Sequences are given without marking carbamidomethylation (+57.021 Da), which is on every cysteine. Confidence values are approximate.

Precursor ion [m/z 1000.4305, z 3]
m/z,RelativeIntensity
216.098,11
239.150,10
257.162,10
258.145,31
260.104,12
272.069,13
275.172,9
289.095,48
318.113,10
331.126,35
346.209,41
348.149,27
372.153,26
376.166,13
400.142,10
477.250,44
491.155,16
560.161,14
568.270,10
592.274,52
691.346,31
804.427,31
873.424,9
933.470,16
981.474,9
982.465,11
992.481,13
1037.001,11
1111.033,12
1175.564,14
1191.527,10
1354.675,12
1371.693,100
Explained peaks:
- 216.098: internal QS
- 257.162: y2-H2O
- 258.145: y2-NH3
- 260.104: internal MQ
- 275.172: y2
- 289.095: internal QC
- 318.113: internal DMA
- 331.126: b3
- 346.209: y3
- 372.153: internal NQE
- 376.166: internal CSK
- 477.250: y4
- 491.155: b4
- 568.270: internal PVNQE
- 592.274: y5
- 691.346: y6
- 804.427: y7
- 933.470: y8
- 981.474: y17(2+)
- 1037.001: y18-NH3(2+)
- 1111.033: y19(2+)
- 1175.564: y10
- 1354.675: y12-NH3
- 1371.693: y12
Top hit: SDQCQCMQSQCSKPVNQELVDMAQK
Posterior probability: 99%
Elemental formula: C117H195N37O45S5
Calculated monoisotopic mass: 2998.2711 Da
Bond coverage: 13 of 24
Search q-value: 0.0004
Taxon: Dreissena polymorpha
Precursor neutral mass: 2998.270 Da
Stretches of unproven order: S1-Q3, Q5-C6, M7-Q8, S9-K13, P14-V15, N16-Q17, Q24-K25

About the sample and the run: Species sampled: Dreissena polymorpha. The peptides come from proteins digested with trypsin. Acquisition instrument: Q Exactive HF.